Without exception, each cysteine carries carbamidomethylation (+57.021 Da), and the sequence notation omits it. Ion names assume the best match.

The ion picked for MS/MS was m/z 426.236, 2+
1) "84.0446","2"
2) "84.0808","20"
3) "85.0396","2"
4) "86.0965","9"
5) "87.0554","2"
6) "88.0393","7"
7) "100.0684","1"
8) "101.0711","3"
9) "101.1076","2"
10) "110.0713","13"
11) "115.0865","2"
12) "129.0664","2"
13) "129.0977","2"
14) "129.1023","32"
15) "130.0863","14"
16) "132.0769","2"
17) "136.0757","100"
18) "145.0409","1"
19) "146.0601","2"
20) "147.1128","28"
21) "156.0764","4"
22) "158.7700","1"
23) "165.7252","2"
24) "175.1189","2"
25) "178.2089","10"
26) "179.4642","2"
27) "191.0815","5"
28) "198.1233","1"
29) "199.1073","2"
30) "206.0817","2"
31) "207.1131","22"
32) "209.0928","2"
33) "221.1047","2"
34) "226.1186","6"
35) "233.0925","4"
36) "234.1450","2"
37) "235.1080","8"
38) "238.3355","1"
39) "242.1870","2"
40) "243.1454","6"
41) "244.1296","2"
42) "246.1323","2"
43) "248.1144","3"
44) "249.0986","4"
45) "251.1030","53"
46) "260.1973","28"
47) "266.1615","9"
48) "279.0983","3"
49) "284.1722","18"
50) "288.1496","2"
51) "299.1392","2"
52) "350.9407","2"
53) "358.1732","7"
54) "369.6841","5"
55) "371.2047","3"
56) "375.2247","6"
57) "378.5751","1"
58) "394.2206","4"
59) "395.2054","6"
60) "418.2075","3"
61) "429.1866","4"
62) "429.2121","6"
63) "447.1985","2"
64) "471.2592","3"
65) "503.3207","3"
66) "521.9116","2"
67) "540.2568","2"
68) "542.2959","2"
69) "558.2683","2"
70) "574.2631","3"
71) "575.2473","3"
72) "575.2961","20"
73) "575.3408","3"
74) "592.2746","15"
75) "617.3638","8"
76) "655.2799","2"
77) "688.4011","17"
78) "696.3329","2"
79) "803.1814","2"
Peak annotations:
147.1128  y1
260.1973  y2
375.2247  y3
503.3207  y4
617.3638  y5
235.1080  b2
592.2746  b5
129.1023  y1-H2O
130.0863  y1-NH3
242.1870  y2-H2O
574.2631  b5-H2O
575.2473  b5-NH3
207.1131  a2
358.1732  int NKN[Deamidated]
471.2592  int NKN[Deamidated]L
84.0808  imm K-NH3
86.0965  imm L/I
87.0554  imm N
101.1076  imm K
Assignment: SFNKN[Deamidated]LK
How sure: secure
Formula: C38H62N10O12
Monoisotopic mass: 850.4549 Da
Explained intensity: 36%

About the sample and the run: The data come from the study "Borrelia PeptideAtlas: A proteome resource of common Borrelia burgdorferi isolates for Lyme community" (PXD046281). The biological material was derived from Borreliella burgdorferi. Experimental condition: run type: fraction series; strain: B31-5A4; extract: total proteome, high pH reversed-phase fractionation; fraction: fraction 2.